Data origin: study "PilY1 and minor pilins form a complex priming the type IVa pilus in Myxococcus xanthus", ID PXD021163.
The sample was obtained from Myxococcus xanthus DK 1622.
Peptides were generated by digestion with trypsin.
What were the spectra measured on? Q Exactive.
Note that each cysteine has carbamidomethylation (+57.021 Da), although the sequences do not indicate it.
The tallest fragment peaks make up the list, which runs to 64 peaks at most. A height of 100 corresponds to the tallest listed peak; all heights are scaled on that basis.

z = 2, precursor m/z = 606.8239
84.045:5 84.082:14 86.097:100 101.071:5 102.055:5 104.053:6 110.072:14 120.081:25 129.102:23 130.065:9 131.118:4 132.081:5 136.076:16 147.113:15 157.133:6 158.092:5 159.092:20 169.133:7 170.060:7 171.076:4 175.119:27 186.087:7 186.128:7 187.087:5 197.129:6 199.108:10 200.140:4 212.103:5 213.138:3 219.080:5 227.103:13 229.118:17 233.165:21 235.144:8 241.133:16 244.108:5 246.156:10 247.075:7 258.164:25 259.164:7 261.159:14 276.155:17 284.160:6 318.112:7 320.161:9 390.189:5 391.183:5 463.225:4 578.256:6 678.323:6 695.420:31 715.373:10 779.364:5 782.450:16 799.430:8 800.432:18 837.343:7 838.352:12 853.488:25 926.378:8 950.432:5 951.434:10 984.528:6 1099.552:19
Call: IDMASPNPVLR
Estimated probability: 0.99
Molecular formula: C52H89N15O16S
Monoisotopic mass: 1211.6332 Da
Matched intensity: 34%
Bond coverage: 6 of 10
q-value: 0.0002
Neutral mass: 1211.633 Da
Residues the ladder does not order: P6-L10
Fragment annotation:
84.045 5 none
84.082 14 none
86.097 100 imm L/I
101.071 5 none
102.055 5 none
104.053 6 imm M
110.072 14 none
120.081 25 none
129.102 23 none
130.065 9 none
131.118 4 none
132.081 5 none
136.076 16 none
147.113 15 none
157.133 6 none
158.092 5 y1-17
159.092 20 none
169.133 7 none
170.060 7 none
171.076 4 none
175.119 27 y1
186.087 7 none
186.128 7 none
187.087 5 none
197.129 6 none
199.108 10 none
200.140 4 none
212.103 5 none
213.138 3 none
219.080 5 none
227.103 13 none
229.118 17 b2
233.165 21 none
235.144 8 none
241.133 16 none
244.108 5 none
246.156 10 none
247.075 7 none
258.164 25 none
259.164 7 none
261.159 14 none
276.155 17 none
284.160 6 none
318.112 7 int DMA
320.161 9 none
390.189 5 none
391.183 5 none
463.225 4 none
578.256 6 none
678.323 6 none
695.420 31 y6
715.373 10 none
779.364 5 none
782.450 16 y7
799.430 8 none
800.432 18 none
837.343 7 none
838.352 12 none
853.488 25 y8
926.378 8 none
950.432 5 none
951.434 10 none
984.528 6 y9
1099.552 19 y10